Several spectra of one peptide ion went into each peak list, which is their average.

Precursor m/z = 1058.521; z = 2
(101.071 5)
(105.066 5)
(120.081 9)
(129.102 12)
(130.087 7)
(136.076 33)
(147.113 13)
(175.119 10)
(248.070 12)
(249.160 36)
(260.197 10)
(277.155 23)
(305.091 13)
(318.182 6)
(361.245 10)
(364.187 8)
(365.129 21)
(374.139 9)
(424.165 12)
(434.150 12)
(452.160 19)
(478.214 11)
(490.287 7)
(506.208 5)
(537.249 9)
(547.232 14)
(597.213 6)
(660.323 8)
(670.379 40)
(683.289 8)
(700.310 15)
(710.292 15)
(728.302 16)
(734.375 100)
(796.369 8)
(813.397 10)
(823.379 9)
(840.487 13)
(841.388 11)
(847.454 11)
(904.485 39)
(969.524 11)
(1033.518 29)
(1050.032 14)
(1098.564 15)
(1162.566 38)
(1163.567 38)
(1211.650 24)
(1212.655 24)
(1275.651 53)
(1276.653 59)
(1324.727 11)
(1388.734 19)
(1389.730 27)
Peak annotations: 147.113 (y1 +K), 260.197 (y2 +L), 361.245 (y3 +T), 490.287 (y4 +E), 734.375 (y6 +PM(+15.99)), 847.454 (y7 +L), 904.485 (y8 +G), 1033.518 (y9 +E), 1162.566 (y10 +E), 1275.651 (y11 +L), 1388.734 (y12 +I), 277.155 (b2 +YL), 364.187 (b3 +S), 728.302 (b6 +C(+57.02)GF), 841.388 (b7 +I), 129.102 (y1-H2O), 130.087 (y1-NH3), 670.379 (y6-CH4SO), 840.487 (y8-CH4SO), 969.524 (y9-CH4SO), 1098.564 (y10-CH4SO), 1211.650 (y11-CH4SO), 1324.727 (y12-CH4SO), 506.208 (b4-H2O), 710.292 (b6-H2O), 823.379 (b7-H2O), 249.160 (a2), 700.310 (a6), 813.397 (a7), 248.070 (internal SC(+57.02)), 305.091 (internal SC(+57.02)G), 318.182 (internal GFI), 365.129 (internal C(+57.02)GF), 374.139 (internal PM(+15.99)E), 452.160 (internal SC(+57.02)GF), 478.214 (internal C(+57.02)GFI), 120.081 (F immonium), 136.076 (Y immonium), 1163.567 (y10+i), 1212.655 (y11-CH4SO+i), 1276.653 (y11+i), 1389.730 (y12+i)
Rank 1: YLSC(+57.02)GFILEEGLPM(+15.99)ETLK - 99%

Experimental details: The sample was sourced from Escherichia coli. Fragmentation: HCD.